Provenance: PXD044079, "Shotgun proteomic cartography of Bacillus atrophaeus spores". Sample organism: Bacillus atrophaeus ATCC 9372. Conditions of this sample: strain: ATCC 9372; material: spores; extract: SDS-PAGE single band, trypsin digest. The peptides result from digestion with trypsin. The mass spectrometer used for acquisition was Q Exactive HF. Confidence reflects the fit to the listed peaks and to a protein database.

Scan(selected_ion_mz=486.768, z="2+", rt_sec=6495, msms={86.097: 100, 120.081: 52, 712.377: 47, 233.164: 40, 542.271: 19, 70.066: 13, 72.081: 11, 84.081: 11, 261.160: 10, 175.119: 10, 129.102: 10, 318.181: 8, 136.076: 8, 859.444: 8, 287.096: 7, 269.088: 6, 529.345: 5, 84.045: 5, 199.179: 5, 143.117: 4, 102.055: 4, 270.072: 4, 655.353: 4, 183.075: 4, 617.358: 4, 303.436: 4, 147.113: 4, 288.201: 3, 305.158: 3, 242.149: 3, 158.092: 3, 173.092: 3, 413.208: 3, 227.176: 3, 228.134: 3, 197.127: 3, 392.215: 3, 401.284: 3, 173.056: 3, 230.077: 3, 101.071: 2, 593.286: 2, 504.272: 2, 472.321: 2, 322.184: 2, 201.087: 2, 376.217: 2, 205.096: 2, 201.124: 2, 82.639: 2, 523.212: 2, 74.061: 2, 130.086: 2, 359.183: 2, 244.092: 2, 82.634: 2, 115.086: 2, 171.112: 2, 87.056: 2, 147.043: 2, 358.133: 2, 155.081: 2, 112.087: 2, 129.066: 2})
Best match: LFGIGYFR
How sure: 0.99
Close rivals: -
PTMs: none; Elemental formula: C49H69N11O10; Matched intensity: 67%; Bonds covered: 6 of 7; Organism: Bacillus atrophaeus; Observed mass: 971.521 Da
Matched peaks:
175.119  y1
322.184  y2
542.271  y4
655.353  y5
712.377  y6
859.444  y7
261.160  b2
318.181  b3
158.092  y1-NH3
305.158  y2-NH3
233.164  a2
143.117  int. GI-CO
171.112  int. GI
205.096  int. FG
228.134  int. GIG
86.097  immonium L/I
112.087  immonium R-NH3
120.081  immonium F
136.076  immonium Y